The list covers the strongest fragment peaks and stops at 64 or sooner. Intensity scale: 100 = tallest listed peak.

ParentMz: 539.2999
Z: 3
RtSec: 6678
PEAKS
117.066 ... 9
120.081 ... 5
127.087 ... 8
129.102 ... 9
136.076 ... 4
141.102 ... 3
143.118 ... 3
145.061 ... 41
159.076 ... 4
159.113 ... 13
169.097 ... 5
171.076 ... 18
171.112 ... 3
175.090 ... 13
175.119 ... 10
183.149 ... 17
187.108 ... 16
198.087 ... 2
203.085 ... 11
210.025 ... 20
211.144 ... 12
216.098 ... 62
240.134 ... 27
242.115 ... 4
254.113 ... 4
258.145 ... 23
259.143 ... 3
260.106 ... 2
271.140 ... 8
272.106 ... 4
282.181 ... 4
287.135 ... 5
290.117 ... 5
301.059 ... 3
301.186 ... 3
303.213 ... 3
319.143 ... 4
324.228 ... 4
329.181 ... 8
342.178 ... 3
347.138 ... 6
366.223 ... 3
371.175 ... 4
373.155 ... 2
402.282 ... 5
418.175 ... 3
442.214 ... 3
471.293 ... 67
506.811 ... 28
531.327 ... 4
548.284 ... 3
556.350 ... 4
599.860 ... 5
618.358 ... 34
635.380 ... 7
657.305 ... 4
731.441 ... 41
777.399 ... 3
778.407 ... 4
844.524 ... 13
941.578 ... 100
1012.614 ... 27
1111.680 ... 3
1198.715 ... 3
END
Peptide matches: {"SGAMASVAPIISEVKR": "very high, 99%"}
Error: +1.0 ppm
Intensity explained: 85%
Cleavages seen: 14 of 15
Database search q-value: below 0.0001
Annotation: 175.119 [y1] | 303.213 [y2] | 402.282 [y3] | 531.327 [y4] | 618.358 [y5] | 731.441 [y6] | 366.223 [y6++] | 844.524 [y7] | 941.578 [y8] | 471.293 [y8++] | 1012.614 [y9] | 506.811 [y9++] | 1111.680 [y10] | 556.350 [y10++] | 1198.715 [y11] | 599.860 [y11++] | 635.380 [y12++] | 145.061 [b2] | 216.098 [b3] | 347.138 [b4] | 418.175 [b5] | 198.087 [b3-H2O] | 657.305 [b8-H2O] | 117.066 [a2] | 319.143 [a4] | 141.102 [internal-AP-CO] | 143.118 [internal-VA-CO] | 159.076 [internal-AS] | 159.113 [internal-SV-CO] | 169.097 [internal-AP] | 171.112 [internal-VA] | 175.090 [internal-AM-CO] | 183.149 [internal-PI-CO] | 187.108 [internal-SV] | 203.085 [internal-AM] | 211.144 [internal-PI] | 240.134 [internal-ASV-H2O] | 258.145 [internal-ASV] | 260.106 [internal-GAM] | 272.106 [internal-MAS-H2O] | 282.181 [internal-API] | 290.117 [internal-MAS] | 324.228 [internal-PII] | 329.181 [internal-ASVA]

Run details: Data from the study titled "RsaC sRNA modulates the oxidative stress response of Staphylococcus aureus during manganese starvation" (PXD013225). Taxon: Staphylococcus aureus. Experimental condition: material: cytoplasmic proteins; method: label-free nanoLC-MS/MS. The digestion used trypsin.